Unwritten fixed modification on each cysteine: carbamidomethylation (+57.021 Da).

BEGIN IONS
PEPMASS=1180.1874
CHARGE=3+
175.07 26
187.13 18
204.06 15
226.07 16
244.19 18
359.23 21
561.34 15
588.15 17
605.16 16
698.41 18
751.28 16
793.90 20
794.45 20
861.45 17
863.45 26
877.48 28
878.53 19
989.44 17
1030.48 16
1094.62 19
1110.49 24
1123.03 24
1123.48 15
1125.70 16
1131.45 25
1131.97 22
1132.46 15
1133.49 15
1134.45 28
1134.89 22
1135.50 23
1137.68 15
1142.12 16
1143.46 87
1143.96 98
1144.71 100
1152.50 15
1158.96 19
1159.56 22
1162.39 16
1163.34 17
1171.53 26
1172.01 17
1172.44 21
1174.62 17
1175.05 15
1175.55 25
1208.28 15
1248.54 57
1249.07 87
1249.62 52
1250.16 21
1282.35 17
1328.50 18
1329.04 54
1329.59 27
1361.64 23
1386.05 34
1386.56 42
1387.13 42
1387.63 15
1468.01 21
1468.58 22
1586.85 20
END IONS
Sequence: MMNNNYDCPLPEEETNPKGSGWLYHSDAIR 90%
Molecular formula: C151H224N42O51S3
Calculated monoisotopic mass: 3537.5388 Da
Matched intensity: 32%
Backbone bonds with an ion: 13 of 29
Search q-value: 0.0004
Organism: Homo sapiens
Measured neutral mass: 3537.540 Da
Order not fixed by the main ion series: M1-N5, P9-L10, P11-E12, E13-N16, P17-K18, G19-L23, S26-D27, A28-I29
Ion assignments: 175.07 y1, 359.23 y3, 561.34 y5, 588.15 b5-NH3, 605.16 b5, 698.41 y6, 751.28 b6-NH3, 793.90 y14++, 861.45 y7, 1030.48 y18++, 1143.96 y20++, 1152.50 b20-H2O++, 1249.07 y22++, 1329.04 y23++, 1361.64 y12, 1386.56 y24++, 1468.01 y25++, 1586.85 y14

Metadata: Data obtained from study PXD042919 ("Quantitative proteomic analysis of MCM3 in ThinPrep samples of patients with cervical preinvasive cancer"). Organism(s): Homo sapiens. Experimental condition: material: cervical cytology cells (ThinPrep liquid-based sample); method: Orbitrap Fusion, DDA. The sample was digested using trypsin. Low-resolution MS/MS; allow 0.5 m/z on fragment masses.